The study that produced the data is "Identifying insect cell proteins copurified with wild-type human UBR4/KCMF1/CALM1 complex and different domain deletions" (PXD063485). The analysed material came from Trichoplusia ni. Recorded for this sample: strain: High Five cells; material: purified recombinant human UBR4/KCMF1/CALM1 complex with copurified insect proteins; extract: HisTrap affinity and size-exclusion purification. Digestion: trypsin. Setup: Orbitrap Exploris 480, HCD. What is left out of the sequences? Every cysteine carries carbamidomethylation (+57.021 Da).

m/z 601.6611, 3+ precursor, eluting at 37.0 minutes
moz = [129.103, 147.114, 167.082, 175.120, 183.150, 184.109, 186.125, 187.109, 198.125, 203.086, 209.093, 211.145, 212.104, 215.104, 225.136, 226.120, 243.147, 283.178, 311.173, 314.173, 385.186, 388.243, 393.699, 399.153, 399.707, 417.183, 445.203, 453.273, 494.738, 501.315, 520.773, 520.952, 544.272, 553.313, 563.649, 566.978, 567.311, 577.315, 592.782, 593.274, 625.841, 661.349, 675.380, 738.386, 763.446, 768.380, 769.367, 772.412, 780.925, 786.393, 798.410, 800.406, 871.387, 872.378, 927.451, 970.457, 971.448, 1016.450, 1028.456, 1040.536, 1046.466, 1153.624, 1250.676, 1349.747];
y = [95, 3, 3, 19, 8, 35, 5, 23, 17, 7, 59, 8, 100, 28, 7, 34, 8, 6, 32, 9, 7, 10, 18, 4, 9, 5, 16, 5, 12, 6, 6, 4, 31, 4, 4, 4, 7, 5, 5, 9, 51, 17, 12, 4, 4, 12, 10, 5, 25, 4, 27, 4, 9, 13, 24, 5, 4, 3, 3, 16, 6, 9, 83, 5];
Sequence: NKPNVPLLEHCNVIR - secure, 99%
Mods: only the fixed ones; Formula: C78H131N25O22S; Explained intensity: 41%; Cleavages seen: 11 of 14; Order not fixed by the main ion series: P3-N4, N12-I14
Fragment annotation:
- 175.120: y1
- 225.136: b2-H2O
- 226.120: b2-NH3
- 243.147: b2
- 311.173: int. PNV
- 399.707: y6++
- 453.273: int. PLLE
- 501.315: y4
- 520.773: y8++
- 520.952: y13+++
- 553.313: b5
- 563.649: y14+++
- 577.315: y9++
- 625.841: y10++
- 661.349: y5
- 675.380: y11++
- 763.446: b7
- 772.412: y13-NH3++
- 780.925: y13++
- 798.410: y6
- 927.451: y7
- 1040.536: y8
- 1153.624: y9
- 1250.676: y10
- 1349.747: y11